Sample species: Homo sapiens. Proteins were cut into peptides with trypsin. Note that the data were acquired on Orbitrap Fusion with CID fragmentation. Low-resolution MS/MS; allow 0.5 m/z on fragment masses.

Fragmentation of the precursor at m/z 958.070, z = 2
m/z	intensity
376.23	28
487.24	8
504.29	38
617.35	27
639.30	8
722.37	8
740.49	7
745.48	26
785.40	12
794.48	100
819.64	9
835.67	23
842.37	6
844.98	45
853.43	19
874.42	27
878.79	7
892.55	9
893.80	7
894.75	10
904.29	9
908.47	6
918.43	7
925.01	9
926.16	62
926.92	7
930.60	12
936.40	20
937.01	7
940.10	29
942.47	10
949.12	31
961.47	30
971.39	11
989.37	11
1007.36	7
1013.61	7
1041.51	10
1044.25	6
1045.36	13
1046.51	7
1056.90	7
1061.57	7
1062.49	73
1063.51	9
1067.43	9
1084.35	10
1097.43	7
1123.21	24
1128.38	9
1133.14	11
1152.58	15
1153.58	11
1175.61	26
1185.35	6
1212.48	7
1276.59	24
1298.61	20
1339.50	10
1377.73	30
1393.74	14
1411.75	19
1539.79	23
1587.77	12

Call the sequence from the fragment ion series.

With a charge of 2+, the precursor at m/z 958.070 amounts to 1914.125 Da as a neutral molecule.

y ladder, starting at 19.018 for water plus a proton, read from the C-terminus:
y1 376.23: +357.21 = K(+229.16)
y2 504.29: +128.06 = Q
y3 617.35: +113.06 = L/I
y4 745.48: +128.13 = Q
y5 874.42: +128.94 = E
y6 961.47: +87.05 = S
y7 1062.49: +101.02 = T
y8 1175.61: +113.12 = L/I
y9 1276.59: +100.98 = T
y10 1377.73: +101.14 = T
y12 1587.77: +210.04 = a gap that may be L/I + P (this step gives no order)
MH+ - last y ion: 327.36 = a gap, left open

We read the b series from the N-terminus, starting from a proton (1.007):
b? 639.30: +638.29 = a gap, left open
b? 740.49: +101.19 = T
b? 853.43: +112.94 = L/I
b? 1041.51: +188.08 = a gap that may be G + M, or S + T (this step gives no order)
b? 1298.61: +257.10 = a gap that may be A + W, or C(+57.02) + P, or E + Q, or R + T (this step gives no order)
b? 1411.75: +113.14 = L/I
b? 1539.79: +128.04 = Q
From the end of the b ladder to the whole peptide (MH+, less water): 357.33 = K(+229.16)

Result: (327.36 Da)(210.04 Da)TTLTSEQLQK[TMT6plex], incomplete where a mass is shown. Each L may be isoleucine.

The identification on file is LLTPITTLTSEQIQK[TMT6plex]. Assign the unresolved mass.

The gap of 327.36 is LLT, calculated 327.216.
The gap of 210.04 is PI, calculated 210.137.
Whole peptide: calculated 1914.124 Da, measured 1914.125.

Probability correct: 0.99
Peak labels: 794.48 y(12)^2+, 1062.49 y(7), 844.98 y(13)^2+, 504.29 y(2), 949.12 precursor-18^2+, 1377.73 y(10), 961.47 y(6), 376.23 y(1), 617.35 y(3), 874.42 y(5), 745.48 y(4), 1175.61 y(8), 1276.59 y(9), 1539.79 b(14), 1298.61 b(12), 1411.75 b(13), 853.43 b(8), 1152.58 b(11)-18, 1393.74 b(13)-18, 785.40 y(12)-18^2+, 1587.77 y(12), 1153.58 b(11)-18 isotope, 1041.51 b(10), 1063.51 y(7) isotope, 639.30 b(6), 487.24 y(2)-17, 722.37 b(7)-18, 1013.61 a(10), 740.49 b(7)